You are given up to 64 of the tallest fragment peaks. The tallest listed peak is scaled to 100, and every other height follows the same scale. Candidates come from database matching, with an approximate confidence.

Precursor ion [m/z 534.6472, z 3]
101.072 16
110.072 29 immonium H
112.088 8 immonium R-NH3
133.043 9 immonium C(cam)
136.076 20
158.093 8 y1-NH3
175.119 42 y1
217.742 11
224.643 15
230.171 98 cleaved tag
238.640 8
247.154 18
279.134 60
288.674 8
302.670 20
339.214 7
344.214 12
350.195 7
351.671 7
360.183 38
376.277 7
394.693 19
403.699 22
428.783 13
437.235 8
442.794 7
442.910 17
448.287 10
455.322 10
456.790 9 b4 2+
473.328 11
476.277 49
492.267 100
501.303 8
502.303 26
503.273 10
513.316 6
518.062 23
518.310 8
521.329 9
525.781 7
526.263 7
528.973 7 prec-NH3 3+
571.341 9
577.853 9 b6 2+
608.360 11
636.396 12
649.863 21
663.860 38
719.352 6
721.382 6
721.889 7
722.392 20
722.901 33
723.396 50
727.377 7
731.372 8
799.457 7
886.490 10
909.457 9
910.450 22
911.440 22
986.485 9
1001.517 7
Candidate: [TMT6plex]-K[TMT6plex]TSHLEC[Carbamidomethyl]IR
Estimated confidence: 0.90
Alternative assignments: none
Mods: a TMT 6/10/11-plex tag on the N-terminus, a TMT 6/10/11-plex tag on K1 and carbamidomethylation on C7
Chemical formula: C63[13C]8H122N18[15N]2O19S
Precursor mass error: +4.5 ppm
Cleavages seen: 3 of 8
Neutral mass: 1600.920 Da

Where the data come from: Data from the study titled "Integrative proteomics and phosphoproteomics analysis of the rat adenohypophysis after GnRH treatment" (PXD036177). Sample from Rattus norvegicus. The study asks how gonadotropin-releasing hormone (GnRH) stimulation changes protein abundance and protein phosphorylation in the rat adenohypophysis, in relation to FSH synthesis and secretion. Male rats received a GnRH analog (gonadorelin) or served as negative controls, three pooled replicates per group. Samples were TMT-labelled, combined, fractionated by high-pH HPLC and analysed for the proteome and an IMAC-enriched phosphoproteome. Sample conditions: material: adenohypophysis; multiplexed conditions: negative control and GnRH (gonadorelin) treated. Proteins were digested with trypsin. Precursors were fragmented using HCD; instrument: Q Exactive HF.